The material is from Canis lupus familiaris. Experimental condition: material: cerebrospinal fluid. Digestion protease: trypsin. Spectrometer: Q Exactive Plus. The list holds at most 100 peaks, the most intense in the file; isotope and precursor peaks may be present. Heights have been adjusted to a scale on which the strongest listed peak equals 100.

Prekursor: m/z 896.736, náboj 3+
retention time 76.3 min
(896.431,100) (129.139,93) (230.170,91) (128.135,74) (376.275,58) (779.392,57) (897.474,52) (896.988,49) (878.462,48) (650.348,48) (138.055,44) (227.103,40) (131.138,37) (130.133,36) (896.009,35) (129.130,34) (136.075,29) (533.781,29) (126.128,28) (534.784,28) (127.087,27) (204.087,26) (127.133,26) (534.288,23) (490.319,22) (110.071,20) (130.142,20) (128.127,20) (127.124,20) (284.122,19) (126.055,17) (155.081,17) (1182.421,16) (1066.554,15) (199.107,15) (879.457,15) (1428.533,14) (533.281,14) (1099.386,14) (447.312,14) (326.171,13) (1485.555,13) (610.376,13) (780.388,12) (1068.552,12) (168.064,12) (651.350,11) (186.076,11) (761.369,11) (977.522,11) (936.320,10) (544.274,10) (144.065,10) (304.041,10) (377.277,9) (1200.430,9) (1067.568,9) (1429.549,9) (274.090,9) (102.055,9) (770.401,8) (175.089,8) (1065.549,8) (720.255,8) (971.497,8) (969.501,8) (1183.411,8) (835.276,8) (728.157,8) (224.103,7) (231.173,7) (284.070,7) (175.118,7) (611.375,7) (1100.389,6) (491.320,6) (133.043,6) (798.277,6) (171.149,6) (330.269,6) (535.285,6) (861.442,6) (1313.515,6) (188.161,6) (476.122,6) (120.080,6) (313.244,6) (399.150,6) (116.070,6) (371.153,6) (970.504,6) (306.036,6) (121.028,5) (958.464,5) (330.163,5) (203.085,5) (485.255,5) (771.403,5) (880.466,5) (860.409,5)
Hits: {"AMYGC[+57.0215]HDTYTLDGPEVVEC[+57.0215]NK[+229.1629]": "99%"}
Theoretical neutral mass: 2687.1869 Da; Matched intensity: 55%; Protein match: Beta-2-glycoprotein 1 (APOH, P33703)
Interpreted peaks: [(376.275, "y1"), (490.319, "y2"), (650.348, "y3"), (779.392, "y4"), (878.462, "y5"), (977.522, "y6"), (203.085, "b2"), (720.255, "b6"), (835.276, "b7"), (936.320, "b8"), (1099.386, "b9"), (1200.430, "b10"), (1313.515, "b11"), (1428.533, "b12"), (1485.555, "b13"), (761.369, "y4-H2O"), (861.442, "y5-NH3"), (1182.421, "b10-H2O"), (175.089, "a2"), (284.122, "internal GPE"), (326.171, "internal PEV"), (330.163, "internal TLD"), (399.150, "internal DGPE"), (102.055, "E immonium"), (110.071, "H immonium"), (133.043, "C(cam) immonium"), (136.075, "Y immonium"), (230.170, "cleaved tag"), (126.128, "reporter ion"), (127.124, "reporter ion"), (127.133, "reporter ion"), (128.127, "reporter ion"), (128.135, "reporter ion"), (129.130, "reporter ion"), (129.139, "reporter ion"), (130.133, "reporter ion"), (130.142, "reporter ion"), (131.138, "reporter ion"), (231.173, "cleaved tag M+1"), (377.277, "y1 M+1"), (491.320, "y2 M+1"), (651.350, "y3 M+1"), (1100.389, "b9 M+1"), (1429.549, "b12 M+1")]